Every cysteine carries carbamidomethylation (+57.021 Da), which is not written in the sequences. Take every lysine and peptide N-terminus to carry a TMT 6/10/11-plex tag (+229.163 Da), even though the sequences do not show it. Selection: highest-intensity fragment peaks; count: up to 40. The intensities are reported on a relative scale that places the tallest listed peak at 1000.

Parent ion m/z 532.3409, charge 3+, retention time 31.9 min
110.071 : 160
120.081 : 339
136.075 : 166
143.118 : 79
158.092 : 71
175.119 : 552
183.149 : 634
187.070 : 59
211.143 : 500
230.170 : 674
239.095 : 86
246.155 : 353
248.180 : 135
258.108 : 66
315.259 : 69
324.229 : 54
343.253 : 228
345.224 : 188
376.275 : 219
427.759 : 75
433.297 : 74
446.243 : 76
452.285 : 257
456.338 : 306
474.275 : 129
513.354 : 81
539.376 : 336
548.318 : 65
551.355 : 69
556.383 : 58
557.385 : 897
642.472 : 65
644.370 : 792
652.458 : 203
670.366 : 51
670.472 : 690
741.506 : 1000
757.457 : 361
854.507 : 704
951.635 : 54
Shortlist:
1) ILTIAPLIGEAVR: 99%
Mods: only the fixed ones
Calculated mass: 1594.0021 Da
Cleavages seen: 9 of 12
From protein: Ribose-phosphate pyrophosphokinase (prs, A0A222ERM1)
Protein positions: 286-298
Organism: Qipengyuania flava
Precursor neutral mass: 1594.001 Da
Annotated peaks: 741.51 (b5+); 557.39 (b3+); 644.37 (y6+); 854.51 (y8+); 670.47 (b4+); 230.17 (intact tag); 183.15 (int(PL-CO)); 175.12 (y1+); 211.14 (int(PL)); 757.46 (y7+); 539.38 (b3-H2O+); 456.34 (b2+); 343.25 (b1+); 652.46 (b4-H2O+); 345.22 (y3+); 427.76 (y8++); 158.09 (y1-NH3+); 315.26 (a1+); 258.11 (int(GEA)); 642.47 (a4+); 187.07 (int(GE)); 324.23 (int(PLI)); 951.64 (b7+)

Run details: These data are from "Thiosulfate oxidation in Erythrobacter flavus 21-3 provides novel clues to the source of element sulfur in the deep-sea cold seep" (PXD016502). Source species: Qipengyuania flava. Conditions of this sample: strain: 21-3; genome: CP032228; material: cells; genotype: wild type; medium: 2216E marine broth in artificial seawater. Digestion of the proteins employed trypsin. Peptides were fragmented with HCD and the spectra were recorded on Q Exactive Plus.